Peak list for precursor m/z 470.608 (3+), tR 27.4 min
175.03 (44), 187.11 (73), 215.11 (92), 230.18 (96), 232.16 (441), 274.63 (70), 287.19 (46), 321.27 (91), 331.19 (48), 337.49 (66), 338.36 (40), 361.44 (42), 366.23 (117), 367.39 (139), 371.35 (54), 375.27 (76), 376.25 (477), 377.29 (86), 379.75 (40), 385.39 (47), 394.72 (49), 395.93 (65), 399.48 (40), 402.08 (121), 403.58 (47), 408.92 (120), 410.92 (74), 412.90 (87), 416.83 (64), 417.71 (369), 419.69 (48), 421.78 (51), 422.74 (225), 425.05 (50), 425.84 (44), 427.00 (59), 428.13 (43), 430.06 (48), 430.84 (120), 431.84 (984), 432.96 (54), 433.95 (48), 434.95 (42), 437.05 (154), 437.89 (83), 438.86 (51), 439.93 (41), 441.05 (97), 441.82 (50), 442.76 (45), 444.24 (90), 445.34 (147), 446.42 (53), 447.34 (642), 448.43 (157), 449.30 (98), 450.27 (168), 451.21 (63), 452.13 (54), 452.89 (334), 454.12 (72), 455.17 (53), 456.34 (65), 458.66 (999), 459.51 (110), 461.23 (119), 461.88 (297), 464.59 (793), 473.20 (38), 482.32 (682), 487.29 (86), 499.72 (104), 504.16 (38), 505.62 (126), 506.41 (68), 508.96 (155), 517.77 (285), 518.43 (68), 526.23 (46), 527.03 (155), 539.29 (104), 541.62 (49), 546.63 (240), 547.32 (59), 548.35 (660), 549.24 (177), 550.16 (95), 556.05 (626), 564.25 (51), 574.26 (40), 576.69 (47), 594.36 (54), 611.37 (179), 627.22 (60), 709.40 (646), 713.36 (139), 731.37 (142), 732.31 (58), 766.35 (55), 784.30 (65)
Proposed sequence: EK(+229.16)M(+15.99)DLTAK(+229.16)
Conf.: 90%
Other contenders: none in contention
Formula: C55[13C]8H110N12[15N]2O19S; Calculated mass: 1408.8001 Da; Organism: Homo sapiens; Stretches of unproven order: E1-K2, M3-L5
What each peak is:
431.84 b5^2
464.59 p-H2O^3
482.32 b6^2
548.35 y3
447.34 y2
376.25 y1
517.77 b7^2
549.24 y3 M+1
448.43 y2 M+1
508.96 b7-H2O^2
377.29 y1 M+1
487.29 b2

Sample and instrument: The sample analysed here came from Homo sapiens. Proteins were cut into peptides with trypsin. Instrument: Orbitrap Fusion Lumos; fragmentation: CID. Expect fragment mass errors of up to 0.5 m/z.